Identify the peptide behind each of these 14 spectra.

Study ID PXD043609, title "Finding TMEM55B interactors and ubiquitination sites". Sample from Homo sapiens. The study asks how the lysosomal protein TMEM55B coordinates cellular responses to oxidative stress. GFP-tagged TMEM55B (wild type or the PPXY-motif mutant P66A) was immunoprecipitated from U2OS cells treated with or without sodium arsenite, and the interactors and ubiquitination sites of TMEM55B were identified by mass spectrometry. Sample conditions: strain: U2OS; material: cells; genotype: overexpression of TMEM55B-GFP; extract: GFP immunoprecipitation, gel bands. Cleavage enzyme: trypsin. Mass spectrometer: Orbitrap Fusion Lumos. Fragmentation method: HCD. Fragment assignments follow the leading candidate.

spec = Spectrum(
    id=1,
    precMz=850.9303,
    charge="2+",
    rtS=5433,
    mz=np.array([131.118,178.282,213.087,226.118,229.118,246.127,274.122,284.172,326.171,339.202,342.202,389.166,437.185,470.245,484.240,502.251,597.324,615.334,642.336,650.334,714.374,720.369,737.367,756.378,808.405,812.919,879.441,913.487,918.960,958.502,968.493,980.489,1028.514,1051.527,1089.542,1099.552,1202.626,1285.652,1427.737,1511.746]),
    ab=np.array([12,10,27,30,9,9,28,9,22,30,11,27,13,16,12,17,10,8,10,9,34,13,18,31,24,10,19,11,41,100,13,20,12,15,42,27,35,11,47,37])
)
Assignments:
a2	246.127
b2	274.122
internal PQL	339.202
internal PQLM	470.245
y12^2+	714.374
y8	958.502
y9	1089.542
y10	1202.626
y12	1427.737
Putative peptide: LC[Carbamidomethyl]PQLMPMLEEALR
Probability: 0.90
Modifications: carbamidomethylation on C2; Precursor mass error: +0.1 ppm; Source protein: Importin-4 (IPO4, Q8TEX9); Species: Homo sapiens

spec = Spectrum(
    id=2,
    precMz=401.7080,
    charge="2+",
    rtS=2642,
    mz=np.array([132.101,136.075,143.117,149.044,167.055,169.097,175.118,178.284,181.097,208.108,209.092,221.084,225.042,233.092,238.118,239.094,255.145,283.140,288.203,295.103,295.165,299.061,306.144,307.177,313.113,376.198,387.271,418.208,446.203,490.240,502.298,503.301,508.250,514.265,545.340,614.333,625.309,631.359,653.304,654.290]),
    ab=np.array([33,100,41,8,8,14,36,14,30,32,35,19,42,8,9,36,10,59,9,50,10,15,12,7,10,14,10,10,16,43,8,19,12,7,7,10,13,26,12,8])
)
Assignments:
y1	132.101
Y immonium	136.075
b2-18	208.108
b2-17	209.092
internal PAN	283.140
y2	295.165
b3-17	306.144
b4-18	376.198
internal PANY	446.203
b5-18	490.240
b5	508.250
b6-18	653.304
b6-17	654.290
Putative peptide: QPPANYI
Probability: 0.85
Modifications: none; Precursor mass error: -0.8 ppm; Source protein: LIM domain-containing protein ajuba (AJUBA, Q96IF1); Species: Homo sapiens

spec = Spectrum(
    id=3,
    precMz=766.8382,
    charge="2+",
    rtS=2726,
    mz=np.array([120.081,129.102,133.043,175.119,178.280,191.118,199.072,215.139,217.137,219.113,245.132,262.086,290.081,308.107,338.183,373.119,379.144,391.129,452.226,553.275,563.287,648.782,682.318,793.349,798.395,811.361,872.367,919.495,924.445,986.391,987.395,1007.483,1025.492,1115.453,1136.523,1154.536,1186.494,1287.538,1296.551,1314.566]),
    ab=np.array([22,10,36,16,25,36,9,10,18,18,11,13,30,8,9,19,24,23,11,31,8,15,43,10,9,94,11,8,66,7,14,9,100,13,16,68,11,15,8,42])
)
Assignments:
F immonium	120.081
C(cam) immonium	133.043
y1	175.119
a2	191.118
internal TL	215.139
b2	219.113
internal C[Carbamidomethyl]E-28	262.086
internal C[Carbamidomethyl]E	290.081
internal FC[Carbamidomethyl]	308.107
y2	338.183
internal C[Carbamidomethyl]ET-18	373.119
b3	379.144
internal C[Carbamidomethyl]ET	391.129
y3	452.226
y4	553.275
y10-18^2+	648.782
y5	682.318
y6-18	793.349
y6	811.361
y7	924.445
y8-18	1007.483
y8	1025.492
y9-18	1136.523
y9	1154.536
y10-18	1296.551
y10	1314.566
Putative peptide: AFC[Carbamidomethyl]ETLEETNYR
Probability: 0.99
Modifications: carbamidomethylation on C3; Precursor mass error: +0.4 ppm; Source protein: Sorting nexin-16 (SNX16, P57768); Species: Homo sapiens

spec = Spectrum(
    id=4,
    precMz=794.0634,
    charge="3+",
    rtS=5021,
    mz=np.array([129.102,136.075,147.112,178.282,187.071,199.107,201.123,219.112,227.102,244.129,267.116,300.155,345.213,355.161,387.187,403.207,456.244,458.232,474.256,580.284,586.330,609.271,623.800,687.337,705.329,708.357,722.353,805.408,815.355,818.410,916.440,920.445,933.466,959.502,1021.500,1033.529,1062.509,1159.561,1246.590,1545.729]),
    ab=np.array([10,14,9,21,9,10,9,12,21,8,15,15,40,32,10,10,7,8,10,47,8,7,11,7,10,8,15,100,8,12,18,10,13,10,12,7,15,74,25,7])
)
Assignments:
y1-18	129.102
Y immonium	136.075
y1	147.112
internal GE	187.071
internal PT	199.107
internal SL	201.123
internal PE	227.102
a2	267.116
internal IGE	300.155
y3	345.213
internal PEQ	355.161
internal GELS	387.187
y7^2+	403.207
y4-18	456.244
y8-18^2+	458.232
y4	474.256
y10^2+	580.284
b5	609.271
y11^2+	623.800
b6-17	705.329
y6	708.357
b6	722.353
y7	805.408
b7-17	818.410
y8-17	916.440
y8	933.466
b9	1021.500
y9	1062.509
y10	1159.561
y11	1246.590
y14	1545.729
Putative peptide: YMNSLLIGELSPEQPSFEPTK
Probability: 0.99
Modifications: none; Precursor mass error: +0.7 ppm; Source protein: Acyl-CoA (8-3)-desaturase (FADS1, O60427); Species: Homo sapiens

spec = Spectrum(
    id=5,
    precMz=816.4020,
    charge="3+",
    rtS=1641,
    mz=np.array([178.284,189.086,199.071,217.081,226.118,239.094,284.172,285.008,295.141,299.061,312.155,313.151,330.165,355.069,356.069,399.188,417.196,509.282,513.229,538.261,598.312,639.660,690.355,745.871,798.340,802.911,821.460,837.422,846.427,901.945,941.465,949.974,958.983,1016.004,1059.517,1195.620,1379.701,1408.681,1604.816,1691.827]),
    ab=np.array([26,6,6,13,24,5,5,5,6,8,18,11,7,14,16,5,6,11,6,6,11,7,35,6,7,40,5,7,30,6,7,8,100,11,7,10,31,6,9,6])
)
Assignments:
a2	189.086
b2-18	199.071
b2	217.081
internal PQ	226.118
y2	284.172
internal PQS-18	295.141
b3-18	312.155
internal PQS	313.151
b3	330.165
b4-18	399.188
b4	417.196
y4	509.282
b5-18	513.229
internal PQSPQ	538.261
y10^2+	598.312
y12^2+	690.355
y13-17^2+	745.871
y14^2+	802.911
y7	821.460
y15-18^2+	837.422
y15^2+	846.427
y16-17^2+	901.945
y17-18^2+	949.974
y17^2+	958.983
y18^2+	1016.004
y19^2+	1059.517
y10	1195.620
y12	1379.701
y14	1604.816
Putative peptide: DTLSNPQSPQPSPYNSPKPQHK
Probability: 0.99
Modifications: none; Precursor mass error: -1.4 ppm; Source protein: E3 ubiquitin-protein ligase NEDD4-like (NEDD4L, Q96PU5); Species: Homo sapiens

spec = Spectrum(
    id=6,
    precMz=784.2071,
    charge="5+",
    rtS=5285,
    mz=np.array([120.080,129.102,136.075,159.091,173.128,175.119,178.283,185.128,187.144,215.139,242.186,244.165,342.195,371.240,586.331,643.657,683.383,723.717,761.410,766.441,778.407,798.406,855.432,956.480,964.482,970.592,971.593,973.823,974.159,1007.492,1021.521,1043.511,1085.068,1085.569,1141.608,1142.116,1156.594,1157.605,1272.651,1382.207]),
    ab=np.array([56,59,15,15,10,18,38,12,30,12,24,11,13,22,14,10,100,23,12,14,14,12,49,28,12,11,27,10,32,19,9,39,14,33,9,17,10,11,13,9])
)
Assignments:
F immonium	120.080
Y immonium	136.075
y1	175.119
internal LA	185.128
b2	242.186
y6^2+	342.195
y3	371.240
y5	586.331
y6	683.383
b20^3+	723.717
b21^3+	761.410
y7	798.406
y8	855.432
y9	956.480
b28^3+	1021.521
y10	1043.511
b20^2+	1085.068
b20^2+ M+1	1085.569
b21^2+	1141.608
b21^2+ M+1	1142.116
y11	1156.594
y11 M+1	1157.605
Putative peptide: LKPEGLHQLLAGFEDKSAYALC[Carbamidomethyl]TFALSTGDPSQPVR
Probability: 0.90
Modifications: carbamidomethylation on C22; Precursor mass error: +4.1 ppm; Source protein: Inosine triphosphate pyrophosphatase (ITPA, Q9BY32); Species: Homo sapiens

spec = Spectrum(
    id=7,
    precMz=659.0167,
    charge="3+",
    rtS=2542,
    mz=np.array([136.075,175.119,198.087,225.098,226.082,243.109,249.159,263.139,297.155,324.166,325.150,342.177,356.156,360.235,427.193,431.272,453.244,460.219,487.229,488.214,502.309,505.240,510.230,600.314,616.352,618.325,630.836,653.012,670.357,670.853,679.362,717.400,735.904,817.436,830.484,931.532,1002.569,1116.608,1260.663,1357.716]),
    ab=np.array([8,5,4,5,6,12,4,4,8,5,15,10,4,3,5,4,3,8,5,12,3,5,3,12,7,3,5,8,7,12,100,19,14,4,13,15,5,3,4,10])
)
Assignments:
Y immonium	136.075
y1	175.119
b2-18	225.098
b2-17	226.082
b2	243.109
internal VY	263.139
b3-18	324.166
b3-17	325.150
b3	342.177
internal PGSN	356.156
y3	360.235
internal PGSNA	427.193
y4	431.272
b4-18	487.229
b4-17	488.214
y5	502.309
b4	505.240
b5-18	600.314
y6	616.352
b5	618.325
y13^2+	630.836
parent-18^3+	653.012
y14-18^2+	670.357
y14-17^2+	670.853
y14^2+	679.362
y7	717.400
y15^2+	735.904
y16^2+	817.436
y8	830.484
y9	931.532
y10	1002.569
y11	1116.608
y13	1260.663
y14	1357.716
Putative peptide: QNVYIPGSNATLTNAAGKR
Probability: 0.99
Modifications: none; Precursor mass error: -0.0 ppm

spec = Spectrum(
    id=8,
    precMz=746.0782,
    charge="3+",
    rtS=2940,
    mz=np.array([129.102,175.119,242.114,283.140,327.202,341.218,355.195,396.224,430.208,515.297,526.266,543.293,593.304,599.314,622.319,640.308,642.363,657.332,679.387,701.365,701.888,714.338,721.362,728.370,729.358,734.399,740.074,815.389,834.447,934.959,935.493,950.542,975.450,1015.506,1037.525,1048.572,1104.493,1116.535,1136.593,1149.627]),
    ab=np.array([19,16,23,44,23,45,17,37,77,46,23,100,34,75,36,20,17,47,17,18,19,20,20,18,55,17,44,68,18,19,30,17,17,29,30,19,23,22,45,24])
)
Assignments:
y1	175.119
y5	593.304
b12-18^2+	642.363
b13^2+	701.888
y6	721.362
parent-18^3+	740.074
y7	834.447
y8	935.493
b9	950.542
y9	1048.572
y10	1149.627
Putative peptide: QLAVRPSTPHTITLQPSSFR
Probability: 0.90
Modifications: none; Precursor mass error: +0.2 ppm; Source protein: Sterol regulatory element-binding protein cleavage-activating protein (SCAP, Q12770); Species: Homo sapiens

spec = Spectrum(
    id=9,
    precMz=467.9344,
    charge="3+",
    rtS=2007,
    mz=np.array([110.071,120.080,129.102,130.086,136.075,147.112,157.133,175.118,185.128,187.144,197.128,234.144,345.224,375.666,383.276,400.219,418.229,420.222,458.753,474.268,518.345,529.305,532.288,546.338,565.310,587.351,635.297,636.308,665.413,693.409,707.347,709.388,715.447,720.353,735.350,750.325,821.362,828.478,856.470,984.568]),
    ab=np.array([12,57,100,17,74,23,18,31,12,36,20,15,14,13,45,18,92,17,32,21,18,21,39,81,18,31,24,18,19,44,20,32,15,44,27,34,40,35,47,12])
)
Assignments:
F immonium	120.080
y1-18	129.102
y1-17	130.086
Y immonium	136.075
y1	147.112
y2	234.144
b3	383.276
y4-18	400.219
y4	418.229
b6-17^2+	420.222
a4	518.345
b4	546.338
a5	665.413
b5	693.409
y6	709.388
a6	828.478
b6	856.470
b7	984.568
Putative peptide: RLLYFYKPSSK
Probability: 0.99
Modifications: none; Precursor mass error: -0.2 ppm; Source protein: Rapamycin-insensitive companion of mTOR (RICTOR, Q6R327); Species: Homo sapiens

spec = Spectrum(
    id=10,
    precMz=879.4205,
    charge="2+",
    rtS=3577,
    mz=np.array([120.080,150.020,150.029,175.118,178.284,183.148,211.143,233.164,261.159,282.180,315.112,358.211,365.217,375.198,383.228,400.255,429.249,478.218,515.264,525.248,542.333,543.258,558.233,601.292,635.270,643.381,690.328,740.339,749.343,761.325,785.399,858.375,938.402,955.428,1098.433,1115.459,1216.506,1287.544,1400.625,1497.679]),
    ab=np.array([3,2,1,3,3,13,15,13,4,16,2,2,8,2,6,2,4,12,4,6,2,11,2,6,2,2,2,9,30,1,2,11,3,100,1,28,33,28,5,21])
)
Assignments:
F immonium	120.080
y1	175.118
internal IP-28	183.148
internal IP	211.143
a2	233.164
b2	261.159
internal PLA	282.180
b3	358.211
y3	375.198
internal PLAT	383.228
y8^2+	478.218
b5	542.333
internal PLATC[Carbamidomethyl]	543.258
y9^2+	558.233
y5	601.292
y11-18^2+	635.270
b6	643.381
y13-18^2+	740.339
y13^2+	749.343
y6	761.325
b7-18	785.399
y7	858.375
y8-17	938.402
y8	955.428
y9-17	1098.433
y9	1115.459
y10	1216.506
y11	1287.544
y12	1400.625
y13	1497.679
Putative peptide: FIPLATC[Carbamidomethyl]PPC[Carbamidomethyl]PEAER
Probability: 0.99
Modifications: carbamidomethylation on C7 and carbamidomethylation on C10; Precursor mass error: -0.7 ppm; Source protein: Sorting nexin-19 (SNX19, Q92543); Species: Homo sapiens

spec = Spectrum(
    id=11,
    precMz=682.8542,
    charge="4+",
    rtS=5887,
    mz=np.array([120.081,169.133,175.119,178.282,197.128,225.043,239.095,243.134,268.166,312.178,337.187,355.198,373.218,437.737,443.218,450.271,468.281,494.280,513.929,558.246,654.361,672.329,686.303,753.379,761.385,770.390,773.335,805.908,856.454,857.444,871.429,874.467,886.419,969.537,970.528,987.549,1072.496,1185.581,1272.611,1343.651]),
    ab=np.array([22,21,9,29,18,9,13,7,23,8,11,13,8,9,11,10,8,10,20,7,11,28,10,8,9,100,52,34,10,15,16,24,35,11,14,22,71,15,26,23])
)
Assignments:
b2-18^2+	120.081
internal PV-28	169.133
y1	175.119
internal PV	197.128
internal LE	243.134
internal APV	268.166
y2	312.178
internal PVAS	355.198
b6^2+	373.218
b7^2+	437.737
y3	443.218
internal PVASI	468.281
b8^2+	494.280
y13^3+	513.929
y4	558.246
internal PVASIW	654.361
y11^2+	672.329
y5	686.303
y13-18^2+	761.385
y13^2+	770.390
y6	773.335
y14^2+	805.908
b7-18	856.454
b7-17	857.444
y15^2+	871.429
b7	874.467
y7	886.419
b8-18	969.537
b8-17	970.528
b8	987.549
y8	1072.496
y9	1185.581
y10	1272.611
y11	1343.651
Putative peptide: QKVFLEELMAPVASIWLSQDMHR
Probability: 0.99
Modifications: none; Precursor mass error: +0.0 ppm; Source protein: Exportin-5 (XPO5, Q9HAV4); Species: Homo sapiens

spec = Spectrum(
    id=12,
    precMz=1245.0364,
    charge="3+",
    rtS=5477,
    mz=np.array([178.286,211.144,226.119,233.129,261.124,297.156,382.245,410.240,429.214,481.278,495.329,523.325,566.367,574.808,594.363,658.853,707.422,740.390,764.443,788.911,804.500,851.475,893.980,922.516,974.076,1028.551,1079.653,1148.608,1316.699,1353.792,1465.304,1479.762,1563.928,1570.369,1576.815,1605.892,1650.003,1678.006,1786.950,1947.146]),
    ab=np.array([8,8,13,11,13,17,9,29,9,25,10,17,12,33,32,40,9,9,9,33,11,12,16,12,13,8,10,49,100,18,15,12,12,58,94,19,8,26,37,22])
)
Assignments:
b2	211.144
internal PQ	226.119
internal PY-28	233.129
internal PY	261.124
internal PQA	297.156
a4	382.245
b4	410.240
internal PYPA	429.214
internal PQALA	481.278
a5	495.329
b5	523.325
a6	566.367
y12^2+	574.808
b6	594.363
y14^2+	658.853
y7	707.422
y15^2+	740.390
y8	764.443
y16^2+	788.911
b8	804.500
y9	851.475
y18^2+	893.980
y10	922.516
b19^2+	974.076
y21^2+	1028.551
y12	1148.608
y14	1316.699
y29^2+	1465.304
y15	1479.762
y31^2+	1570.369
y16	1576.815
y32^2+	1605.892
a16	1650.003
b16	1678.006
y18	1786.950
b19	1947.146
Putative peptide: LPQALAPLPPRLPELAPTAPLPYPAPEASGPPAVAPR
Probability: 0.90
Modifications: none; Precursor mass error: +2.9 ppm; Source protein: Vacuolar protein sorting-associated protein 37B (VPS37B, Q9H9H4); Species: Homo sapiens

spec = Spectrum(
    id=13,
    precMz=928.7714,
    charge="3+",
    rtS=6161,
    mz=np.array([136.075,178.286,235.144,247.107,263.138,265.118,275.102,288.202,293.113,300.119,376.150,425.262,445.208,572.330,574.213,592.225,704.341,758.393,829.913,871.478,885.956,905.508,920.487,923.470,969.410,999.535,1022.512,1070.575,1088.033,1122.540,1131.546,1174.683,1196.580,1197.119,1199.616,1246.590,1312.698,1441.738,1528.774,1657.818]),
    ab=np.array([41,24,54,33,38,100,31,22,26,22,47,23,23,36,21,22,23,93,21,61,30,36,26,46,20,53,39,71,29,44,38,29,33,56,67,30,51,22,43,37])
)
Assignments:
Y immonium	136.075
a2	265.118
b2-18	275.102
y2	288.202
b2	293.113
b3-18	376.150
y3	425.262
y4	572.330
b5-18	592.225
y6	758.393
y7	871.478
y15^2+	885.956
y8	999.535
y17^2+	1022.512
y9	1070.575
y18^2+	1088.033
y19-18^2+	1122.540
y19^2+	1131.546
y10	1199.616
y21^2+	1246.590
y11	1312.698
y12	1441.738
y13	1528.774
y14	1657.818
Putative peptide: EYTESMC[Carbamidomethyl]LLESELEAQLGEFHLR
Probability: 0.99
Modifications: carbamidomethylation on C7; Precursor mass error: +5.1 ppm; Source protein: Rho family-interacting cell polarization regulator 1 (RIPOR1, Q6ZS17); Species: Homo sapiens

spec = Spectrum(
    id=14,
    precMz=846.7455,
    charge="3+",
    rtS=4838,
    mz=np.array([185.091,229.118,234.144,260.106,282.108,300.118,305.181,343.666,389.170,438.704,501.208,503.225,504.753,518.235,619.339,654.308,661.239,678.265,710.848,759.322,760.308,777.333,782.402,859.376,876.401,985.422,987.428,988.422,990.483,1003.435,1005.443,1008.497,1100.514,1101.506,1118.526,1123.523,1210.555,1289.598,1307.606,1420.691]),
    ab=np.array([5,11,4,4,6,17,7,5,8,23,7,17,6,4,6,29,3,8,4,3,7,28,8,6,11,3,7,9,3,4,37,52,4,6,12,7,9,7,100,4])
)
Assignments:
internal PS	185.091
internal VE	229.118
y2	234.144
internal C[Carbamidomethyl]V	260.106
internal PSD-18	282.108
internal PSD	300.118
y3	305.181
b4-17	501.208
y9^2+	504.753
b4	518.235
y6	619.339
y12^2+	654.308
b5-17	661.239
b5	678.265
y13^2+	710.848
b6-18	759.322
b6-17	760.308
b6	777.333
y7	782.402
b7-17	859.376
b7	876.401
b8-18	987.428
b8-17	988.422
y9-18	990.483
b8	1005.443
y9	1008.497
b9-18	1100.514
b9-17	1101.506
b9	1118.526
y10	1123.523
y11	1210.555
y12-18	1289.598
y12	1307.606
y13	1420.691
Putative peptide: QQNFC[Carbamidomethyl]VVELLPSDPEYNTVASK
Probability: 0.99
Modifications: carbamidomethylation on C5; Precursor mass error: +1.5 ppm; Source protein: Protein mono-ADP-ribosyltransferase PARP14 (PARP14, Q460N5); Species: Homo sapiens